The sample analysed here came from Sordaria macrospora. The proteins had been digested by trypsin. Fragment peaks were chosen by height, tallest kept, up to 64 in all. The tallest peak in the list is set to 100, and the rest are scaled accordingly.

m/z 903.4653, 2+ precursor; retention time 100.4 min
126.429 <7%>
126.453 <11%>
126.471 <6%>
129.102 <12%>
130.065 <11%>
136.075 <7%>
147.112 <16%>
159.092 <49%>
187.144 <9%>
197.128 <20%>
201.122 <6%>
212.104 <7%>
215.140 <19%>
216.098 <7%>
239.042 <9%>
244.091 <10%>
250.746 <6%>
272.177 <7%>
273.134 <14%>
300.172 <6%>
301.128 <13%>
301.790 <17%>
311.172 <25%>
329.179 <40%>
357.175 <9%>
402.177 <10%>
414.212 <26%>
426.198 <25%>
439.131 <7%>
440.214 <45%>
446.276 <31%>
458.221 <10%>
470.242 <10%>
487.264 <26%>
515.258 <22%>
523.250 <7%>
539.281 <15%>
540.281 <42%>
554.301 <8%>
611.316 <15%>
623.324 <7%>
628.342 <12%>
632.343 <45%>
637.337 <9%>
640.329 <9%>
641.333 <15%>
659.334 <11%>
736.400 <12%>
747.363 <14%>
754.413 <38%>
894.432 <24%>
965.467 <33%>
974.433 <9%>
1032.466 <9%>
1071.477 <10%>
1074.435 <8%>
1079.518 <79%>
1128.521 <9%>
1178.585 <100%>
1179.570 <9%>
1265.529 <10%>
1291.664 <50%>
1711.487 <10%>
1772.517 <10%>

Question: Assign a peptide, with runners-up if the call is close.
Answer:
1) LTNWLVNAFN(+0.98)GEWLK: high, 99%

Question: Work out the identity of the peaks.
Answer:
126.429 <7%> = ?
126.453 <11%> = ?
126.471 <6%> = ?
129.102 <12%> = y1-H2O
130.065 <11%> = ?
136.075 <7%> = ?
147.112 <16%> = y1
159.092 <49%> = W immonium
187.144 <9%> = a2
197.128 <20%> = b2-H2O
201.122 <6%> = ?
212.104 <7%> = ?
215.140 <19%> = b2
216.098 <7%> = internal TN
239.042 <9%> = ?
244.091 <10%> = ?
250.746 <6%> = ?
272.177 <7%> = internal WL-CO
273.134 <14%> = internal NW-CO
300.172 <6%> = internal WL
301.128 <13%> = internal NW
301.790 <17%> = ?
311.172 <25%> = b3-H2O
329.179 <40%> = b3
357.175 <9%> = ?
402.177 <10%> = internal TNW
414.212 <26%> = internal NWL
426.198 <25%> = ?
439.131 <7%> = ?
440.214 <45%> = ?
446.276 <31%> = y3
458.221 <10%> = ?
470.242 <10%> = ?
487.264 <26%> = a4
515.258 <22%> = b4
523.250 <7%> = ?
539.281 <15%> = ?
540.281 <42%> = ?
554.301 <8%> = ?
611.316 <15%> = b5-NH3
623.324 <7%> = ?
628.342 <12%> = b5
632.343 <45%> = y5
637.337 <9%> = y11-H2O(2+)
640.329 <9%> = ?
641.333 <15%> = ?
659.334 <11%> = ?
736.400 <12%> = ?
747.363 <14%> = y6
754.413 <38%> = ?
894.432 <24%> = y7
965.467 <33%> = y8
974.433 <9%> = ?
1032.466 <9%> = ?
1071.477 <10%> = ?
1074.435 <8%> = ?
1079.518 <79%> = y9
1128.521 <9%> = ?
1178.585 <100%> = y10
1179.570 <9%> = ?
1265.529 <10%> = ?
1291.664 <50%> = y11
1711.487 <10%> = ?
1772.517 <10%> = ?

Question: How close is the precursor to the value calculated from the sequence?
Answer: Computed m/z 903.4647, giving +0.7 ppm error.

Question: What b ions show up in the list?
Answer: b2, b3, b4 and b5.

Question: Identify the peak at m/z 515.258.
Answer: m/z 515.258 = b4; the first 4 residues (LTNW), charge 1+.